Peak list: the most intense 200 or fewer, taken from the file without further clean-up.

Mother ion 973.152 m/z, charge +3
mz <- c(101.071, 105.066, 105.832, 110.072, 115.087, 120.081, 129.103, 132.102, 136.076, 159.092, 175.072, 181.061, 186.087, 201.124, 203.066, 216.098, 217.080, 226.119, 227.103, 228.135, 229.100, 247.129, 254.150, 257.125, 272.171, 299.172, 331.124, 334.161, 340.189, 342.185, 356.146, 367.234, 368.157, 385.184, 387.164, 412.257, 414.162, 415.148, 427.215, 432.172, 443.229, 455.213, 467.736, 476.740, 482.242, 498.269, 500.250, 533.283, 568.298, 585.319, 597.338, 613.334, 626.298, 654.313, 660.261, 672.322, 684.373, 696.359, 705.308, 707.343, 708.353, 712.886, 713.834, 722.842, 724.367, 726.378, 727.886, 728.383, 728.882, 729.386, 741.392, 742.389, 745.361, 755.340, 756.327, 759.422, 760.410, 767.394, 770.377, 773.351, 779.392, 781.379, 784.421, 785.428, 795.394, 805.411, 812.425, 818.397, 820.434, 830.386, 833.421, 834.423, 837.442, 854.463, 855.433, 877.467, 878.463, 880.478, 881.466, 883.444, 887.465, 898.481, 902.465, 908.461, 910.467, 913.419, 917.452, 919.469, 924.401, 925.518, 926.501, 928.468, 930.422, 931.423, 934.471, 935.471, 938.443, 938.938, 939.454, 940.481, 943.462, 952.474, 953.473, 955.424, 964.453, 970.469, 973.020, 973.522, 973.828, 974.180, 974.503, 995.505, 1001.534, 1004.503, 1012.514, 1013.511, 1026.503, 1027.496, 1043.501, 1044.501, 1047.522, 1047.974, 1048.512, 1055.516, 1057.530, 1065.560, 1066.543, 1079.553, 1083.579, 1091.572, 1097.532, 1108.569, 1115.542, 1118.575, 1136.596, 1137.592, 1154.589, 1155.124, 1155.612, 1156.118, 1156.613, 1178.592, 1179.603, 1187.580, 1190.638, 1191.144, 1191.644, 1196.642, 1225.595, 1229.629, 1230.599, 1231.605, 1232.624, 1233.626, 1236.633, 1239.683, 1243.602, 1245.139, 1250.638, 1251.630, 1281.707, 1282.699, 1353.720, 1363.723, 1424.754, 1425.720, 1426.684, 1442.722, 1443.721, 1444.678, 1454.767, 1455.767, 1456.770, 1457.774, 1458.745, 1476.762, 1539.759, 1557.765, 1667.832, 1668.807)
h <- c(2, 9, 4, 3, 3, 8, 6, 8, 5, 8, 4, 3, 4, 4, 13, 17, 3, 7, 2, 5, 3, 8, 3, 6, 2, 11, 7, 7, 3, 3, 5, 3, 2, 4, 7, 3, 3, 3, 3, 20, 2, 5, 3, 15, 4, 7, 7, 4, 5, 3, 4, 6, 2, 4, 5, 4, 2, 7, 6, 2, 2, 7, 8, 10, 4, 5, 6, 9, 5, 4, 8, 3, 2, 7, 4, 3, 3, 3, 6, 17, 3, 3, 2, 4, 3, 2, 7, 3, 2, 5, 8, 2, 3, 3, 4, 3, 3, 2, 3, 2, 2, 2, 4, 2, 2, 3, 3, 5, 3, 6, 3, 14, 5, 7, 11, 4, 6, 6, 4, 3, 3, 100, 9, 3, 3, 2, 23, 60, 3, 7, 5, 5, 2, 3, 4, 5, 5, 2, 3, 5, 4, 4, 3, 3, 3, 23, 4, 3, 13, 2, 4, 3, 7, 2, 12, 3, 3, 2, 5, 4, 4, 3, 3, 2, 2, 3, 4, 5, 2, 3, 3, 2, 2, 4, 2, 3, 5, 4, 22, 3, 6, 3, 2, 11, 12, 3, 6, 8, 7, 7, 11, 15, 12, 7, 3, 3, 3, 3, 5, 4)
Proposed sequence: EAWLIDSIEKQEPQPLESYDLVSDL [fairly high]
Monoisotopic mass: 2916.4281 Da | Observed mass: 2916.434 Da | Cleavage: one end was not made by the enzyme | Stretches of unproven order: E1-W3, D6-I8, K10-E12, P15-S18, Y19-V22
Peak assignments: 101.071 is immonium Q; 132.102 is y1+; 136.076 is immonium Y; 159.092 is immonium W; 247.129 is y2+; 334.161 is y3+; 387.164 is b3+; 482.242 is b4-H2O+; 500.250 is b4+; 613.334 is b5+; 770.377 is b13++; 910.467 is b8-H2O+; 928.468 is b8+; 1043.501 is y18-NH3++; 1047.522 is b18++; 1057.530 is b9+; 1232.624 is y11-H2O+; 1442.722 is b12+; 1443.721 is b12+ isotope; 1539.759 is b13+; 1667.832 is b14+

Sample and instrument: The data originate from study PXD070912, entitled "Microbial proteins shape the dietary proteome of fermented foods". Sample details: material: tempeh; extract: SDS lysate, S-Trap tryptic peptides. The protease here was trypsin. MS2 spectra: HCD, acquired on Orbitrap Exploris 480.